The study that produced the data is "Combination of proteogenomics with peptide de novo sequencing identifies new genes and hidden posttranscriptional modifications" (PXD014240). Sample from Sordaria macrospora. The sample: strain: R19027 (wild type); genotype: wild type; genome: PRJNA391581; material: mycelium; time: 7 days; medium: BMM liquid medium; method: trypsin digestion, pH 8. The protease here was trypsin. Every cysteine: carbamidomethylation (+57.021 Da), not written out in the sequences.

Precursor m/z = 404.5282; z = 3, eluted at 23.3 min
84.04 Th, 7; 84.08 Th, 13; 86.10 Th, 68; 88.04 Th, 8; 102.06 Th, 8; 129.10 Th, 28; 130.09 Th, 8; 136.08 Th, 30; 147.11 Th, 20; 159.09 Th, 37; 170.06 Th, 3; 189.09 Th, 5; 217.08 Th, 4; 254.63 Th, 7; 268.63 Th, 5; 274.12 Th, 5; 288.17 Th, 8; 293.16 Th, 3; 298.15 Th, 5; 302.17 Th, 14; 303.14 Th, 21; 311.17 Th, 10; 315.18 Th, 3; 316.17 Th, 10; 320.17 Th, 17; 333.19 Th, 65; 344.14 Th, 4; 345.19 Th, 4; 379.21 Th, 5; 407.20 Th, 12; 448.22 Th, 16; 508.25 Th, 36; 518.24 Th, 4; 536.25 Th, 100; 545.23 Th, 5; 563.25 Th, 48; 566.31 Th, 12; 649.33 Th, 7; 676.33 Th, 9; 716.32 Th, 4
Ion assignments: 84.04 [Imm-E-H2O]; 84.08 [Imm-K-NH3]; 86.10 [Imm-L/I]; 88.04 [Imm-D]; 102.06 [Imm-E]; 129.10 [y1-H2O]; 130.09 [y1-NH3]; 136.08 [Imm-Y]; 147.11 [y1]; 159.09 [Imm-W]; 189.09 [internal SE-CO]; 217.08 [internal SE]; 268.63 [b4 2+]; 303.14 [b2-NH3]; 315.18 [y2-H2O]; 316.17 [y2-NH3]; 320.17 [b2]; 333.19 [y2]; 344.14 [internal LDD]; 379.21 [a3]; 407.20 [b3]; 448.22 [y3]; 508.25 [a4]; 518.24 [b4-H2O]; 536.25 [b4]; 545.23 [y4-H2O]; 563.25 [y4]; 649.33 [b5]; 676.33 [y5]
Top hit: YRSELDDWK 99%
Modifications: none; Formula: C54H78N14O18; Intensity explained: 89%; Backbone bonds with an ion: 7 of 8; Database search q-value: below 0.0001; Measured neutral mass: 1210.563 Da; Order not fixed by the main ion series: Y1-R2